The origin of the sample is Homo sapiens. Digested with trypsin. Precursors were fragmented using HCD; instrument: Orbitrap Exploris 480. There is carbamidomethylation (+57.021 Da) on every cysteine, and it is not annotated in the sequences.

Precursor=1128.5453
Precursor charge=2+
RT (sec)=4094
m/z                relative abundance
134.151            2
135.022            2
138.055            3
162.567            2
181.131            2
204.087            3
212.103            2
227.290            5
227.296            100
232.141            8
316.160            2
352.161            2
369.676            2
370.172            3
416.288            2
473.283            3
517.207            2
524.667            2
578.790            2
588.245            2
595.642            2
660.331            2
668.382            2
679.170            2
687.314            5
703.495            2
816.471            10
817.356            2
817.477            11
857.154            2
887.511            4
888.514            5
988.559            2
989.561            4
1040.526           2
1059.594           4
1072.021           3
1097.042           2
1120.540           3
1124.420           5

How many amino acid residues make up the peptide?
21 residues long.

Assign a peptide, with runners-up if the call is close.
NPSAM[+15.9949]AVESFM[+15.9949]ATAPFVQIGR (prob. 0.99)

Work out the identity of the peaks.
232.141 [y2 +GR]; 473.283 [y4 +QI]; 816.471 [y7 +PFV]; 887.511 [y8 +A]; 988.559 [y9 +T]; 1059.594 [y10 +A]; 212.103 [b2 +NP]; 370.172 [b4 +SA]; 517.207 [b5 +M[+15.9949]]; 588.245 [b6 +A]; 687.314 [b7 +V]; 352.161 [b4-H2O]

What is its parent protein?
Transmembrane protein 43 (TMEM43, Q9BTV4), residues 169 to 189.

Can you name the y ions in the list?
y2, y4, y7, y8, y9 and y10.

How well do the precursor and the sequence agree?
The expected m/z is 1128.5430, making the error +2.0 ppm.

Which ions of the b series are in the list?
b2, b4, b5, b6 and b7.